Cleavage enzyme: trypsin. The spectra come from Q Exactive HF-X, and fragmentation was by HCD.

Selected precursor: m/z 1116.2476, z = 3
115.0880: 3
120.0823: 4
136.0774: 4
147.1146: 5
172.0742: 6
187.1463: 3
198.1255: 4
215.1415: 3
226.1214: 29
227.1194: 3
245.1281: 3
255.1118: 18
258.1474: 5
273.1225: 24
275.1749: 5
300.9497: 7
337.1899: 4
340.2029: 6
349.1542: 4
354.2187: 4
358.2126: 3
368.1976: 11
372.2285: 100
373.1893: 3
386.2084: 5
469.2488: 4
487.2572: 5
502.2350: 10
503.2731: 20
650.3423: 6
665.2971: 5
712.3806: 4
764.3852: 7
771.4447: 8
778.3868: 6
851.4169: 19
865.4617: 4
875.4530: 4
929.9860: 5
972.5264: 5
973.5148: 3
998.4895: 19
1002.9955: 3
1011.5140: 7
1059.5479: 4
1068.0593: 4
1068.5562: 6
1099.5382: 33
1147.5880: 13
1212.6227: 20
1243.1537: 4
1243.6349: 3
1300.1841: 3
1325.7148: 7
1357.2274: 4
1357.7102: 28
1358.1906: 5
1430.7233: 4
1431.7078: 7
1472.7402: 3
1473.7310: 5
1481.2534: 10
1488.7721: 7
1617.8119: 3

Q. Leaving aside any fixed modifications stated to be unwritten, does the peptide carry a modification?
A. The answer is no.

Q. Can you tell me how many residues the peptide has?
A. Peptide length = 28 residues.

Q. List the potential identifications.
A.
1. GNTITFDLERPLPQFEYLLTFSNFMPQK [near certain, 99%]

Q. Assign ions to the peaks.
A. 120.0823 is imm F, 136.0774 is imm Y, 147.1146 is y1, 172.0742 is b2, 187.1463 is int TI-28, 198.1255 is int PQ-28, 215.1415 is int TI, 226.1214 is int PQ, 245.1281 is a3, 255.1118 is b3-18, 258.1474 is y2-17, 273.1225 is b3, 275.1749 is y2, 349.1542 is int FSN, 354.2187 is y3-18, 358.2126 is a4, 368.1976 is b4-18, 372.2285 is y3, 373.1893 is int PQF, 386.2084 is b4, 469.2488 is b5-18, 487.2572 is b5, 502.2350 is int PQFE, 503.2731 is y4, 650.3423 is y5, 665.2971 is int PQFEY, 712.3806 is int PLPQFE, 764.3852 is y6, 778.3868 is int PQFEYL, 851.4169 is y7, 865.4617 is b15^2+, 929.9860 is b16^2+, 998.4895 is y8, 1002.9955 is b17-17^2+, 1011.5140 is b17^2+, 1059.5479 is b18-17^2+, 1068.0593 is b18^2+, 1068.5562 is b18^2+ iso1, 1099.5382 is y9, 1147.5880 is b10, 1212.6227 is y10, 1243.1537 is y20^2+, 1325.7148 is y11, 1472.7402 is y24-17^2+, 1481.2534 is y24^2+, 1488.7721 is y12, 1617.8119 is y13

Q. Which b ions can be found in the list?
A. b2, b3, b4, b5, b10, b15, b16, b17 and b18.

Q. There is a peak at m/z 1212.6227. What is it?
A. The signal at m/z 1212.6227 corresponds to y10, namely the last 10 residues (LTFSNFMPQK), charge 1+.

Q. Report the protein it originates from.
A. Peptide ABC transporter substrate-binding protein (KIJ07_01280, A0ABS7V131, Leuconostoc gelidum), residues 162 to 189 (other genes whose proteins hold it: 2).